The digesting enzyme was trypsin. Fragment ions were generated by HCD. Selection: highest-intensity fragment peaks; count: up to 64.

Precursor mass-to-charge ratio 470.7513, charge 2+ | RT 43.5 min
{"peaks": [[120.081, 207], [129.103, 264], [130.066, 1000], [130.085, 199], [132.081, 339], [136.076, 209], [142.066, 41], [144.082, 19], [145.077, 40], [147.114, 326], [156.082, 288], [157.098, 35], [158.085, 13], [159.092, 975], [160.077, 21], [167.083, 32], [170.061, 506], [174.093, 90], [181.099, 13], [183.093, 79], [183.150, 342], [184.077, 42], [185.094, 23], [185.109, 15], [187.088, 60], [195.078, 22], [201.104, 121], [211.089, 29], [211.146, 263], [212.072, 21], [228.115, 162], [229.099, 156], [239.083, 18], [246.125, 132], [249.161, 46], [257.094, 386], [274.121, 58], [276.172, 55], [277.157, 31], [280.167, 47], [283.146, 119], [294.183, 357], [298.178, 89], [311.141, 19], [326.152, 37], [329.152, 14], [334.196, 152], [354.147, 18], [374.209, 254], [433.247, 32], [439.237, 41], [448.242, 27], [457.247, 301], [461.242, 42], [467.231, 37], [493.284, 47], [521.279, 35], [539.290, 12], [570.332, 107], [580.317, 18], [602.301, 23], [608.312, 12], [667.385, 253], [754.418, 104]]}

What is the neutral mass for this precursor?
Applying (m/z − 1.00728) × 2 yields 939.488 Da.

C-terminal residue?
K, that is, lysine.

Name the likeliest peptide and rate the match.
WSPLYFK
Confidence: 99%

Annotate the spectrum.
[(159.092, "imm(W)"), (294.183, "y2"), (147.114, "y1"), (457.247, "y3"), (129.103, "y1-H2O"), (374.209, "int(PLY)"), (667.385, "y5"), (136.076, "imm(Y)"), (120.081, "imm(F)"), (130.085, "y1-NH3"), (334.196, "y5++"), (246.125, "a2"), (570.332, "y4"), (754.418, "y6"), (298.178, "int(SPL)"), (274.121, "b2"), (276.172, "y2-H2O"), (280.167, "int(SPL-H2O)"), (461.242, "int(SPLY)"), (439.237, "y3-H2O"), (521.279, "int(PLYF)"), (277.157, "y2-NH3")]

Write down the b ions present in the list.
b2.

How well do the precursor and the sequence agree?
Computed m/z 470.7500, giving +2.8 ppm error.